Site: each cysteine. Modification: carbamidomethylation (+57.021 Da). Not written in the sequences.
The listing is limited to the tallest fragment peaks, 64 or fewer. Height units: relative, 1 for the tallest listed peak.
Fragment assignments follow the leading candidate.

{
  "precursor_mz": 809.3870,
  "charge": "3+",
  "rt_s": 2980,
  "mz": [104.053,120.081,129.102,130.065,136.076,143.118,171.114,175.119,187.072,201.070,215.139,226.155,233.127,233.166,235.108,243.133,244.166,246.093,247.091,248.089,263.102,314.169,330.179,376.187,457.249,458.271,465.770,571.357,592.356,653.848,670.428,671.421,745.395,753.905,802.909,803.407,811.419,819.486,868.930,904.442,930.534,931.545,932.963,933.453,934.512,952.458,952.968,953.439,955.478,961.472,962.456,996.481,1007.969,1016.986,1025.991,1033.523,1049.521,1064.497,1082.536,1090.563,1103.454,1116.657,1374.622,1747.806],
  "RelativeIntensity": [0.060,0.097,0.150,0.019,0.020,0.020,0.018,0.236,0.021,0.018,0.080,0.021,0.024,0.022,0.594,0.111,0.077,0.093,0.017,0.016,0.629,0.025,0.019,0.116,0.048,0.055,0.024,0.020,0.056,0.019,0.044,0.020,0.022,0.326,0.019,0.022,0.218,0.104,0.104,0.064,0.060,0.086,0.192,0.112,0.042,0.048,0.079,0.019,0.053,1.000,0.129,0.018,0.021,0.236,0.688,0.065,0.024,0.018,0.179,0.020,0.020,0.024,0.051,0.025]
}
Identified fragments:
y1+	175.119
y5+	592.356
y7+	819.486
y8+	934.512
y11++	653.848
y13++	753.905
y14++	811.419
y15++	868.930
y16++	904.442
y17++	932.963
y18++	961.472
y19++	1025.991
y20++	1082.536
b2+	263.102
b3+	376.187
y13-NH3++	745.395
y14-NH3++	802.909
y18-H2O++	952.458
y19-H2O++	1016.986
a2+	235.108
int EG	187.072
int IT	215.139
int IE	243.133
int SITR	458.271
imm(F)	120.081
y14-NH3++ isotope	803.407
y18-H2O++ isotope	952.968
Best hit: DFIEGGADDSITRDDNIAAFKR
Confidence: 0.90
Elemental formula: C103H160N30O38 | Calculated mass: 2425.1510 Da | Matched intensity: 78% | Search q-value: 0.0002 | From protein: 2-Hydroxyacid oxidase 2 (HAO2, Q9NYQ3) | Organism: Homo sapiens | Measured neutral mass: 2425.139 Da | Order not fixed by the main ion series: D1-F2, S10-I11, T12-D14, N16-I17, A18-K21

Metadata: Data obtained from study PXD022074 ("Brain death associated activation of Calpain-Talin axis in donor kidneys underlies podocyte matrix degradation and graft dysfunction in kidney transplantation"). The material is from Homo sapiens. Sample details: run type: fraction series; material: kidney cortex biopsy, pooled; fraction: gel slice 15. Digestion was done with trypsin. Tandem mass spectra were obtained on Q Exactive HF.